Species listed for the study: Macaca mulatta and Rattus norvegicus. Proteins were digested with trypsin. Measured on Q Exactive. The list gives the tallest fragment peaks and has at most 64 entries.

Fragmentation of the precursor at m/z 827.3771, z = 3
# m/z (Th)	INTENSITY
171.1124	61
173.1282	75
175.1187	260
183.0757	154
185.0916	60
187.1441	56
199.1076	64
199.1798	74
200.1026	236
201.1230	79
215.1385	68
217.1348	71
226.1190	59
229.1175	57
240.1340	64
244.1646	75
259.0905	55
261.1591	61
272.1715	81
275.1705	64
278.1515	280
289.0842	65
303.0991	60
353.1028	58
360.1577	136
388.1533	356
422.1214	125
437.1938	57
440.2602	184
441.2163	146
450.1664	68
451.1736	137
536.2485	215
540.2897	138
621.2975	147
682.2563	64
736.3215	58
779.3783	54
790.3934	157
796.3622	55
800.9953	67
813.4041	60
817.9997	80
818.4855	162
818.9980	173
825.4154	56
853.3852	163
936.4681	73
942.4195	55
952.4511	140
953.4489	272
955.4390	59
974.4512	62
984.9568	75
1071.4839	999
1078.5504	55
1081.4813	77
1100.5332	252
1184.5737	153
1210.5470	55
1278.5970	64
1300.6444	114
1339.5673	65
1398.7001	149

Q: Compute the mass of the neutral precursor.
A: Mass (neutral) 2479.109 Da, computed as (m/z − 1.00728) × 3.

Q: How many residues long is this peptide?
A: Peptide length = 21 residues.

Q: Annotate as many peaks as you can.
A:
175.12  y1
183.08  b2-NH3
200.10  b2
360.16  y6-NH3++
437.19  y7++
536.25  y9++
621.30  y5
736.32  y6
813.40  y14++
974.45  y8
1071.48  y9
1184.57  y10
1398.70  y12

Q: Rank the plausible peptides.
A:
* AQWGS[+79.9663]NMQVTLIPTHDSEVMR (0.95)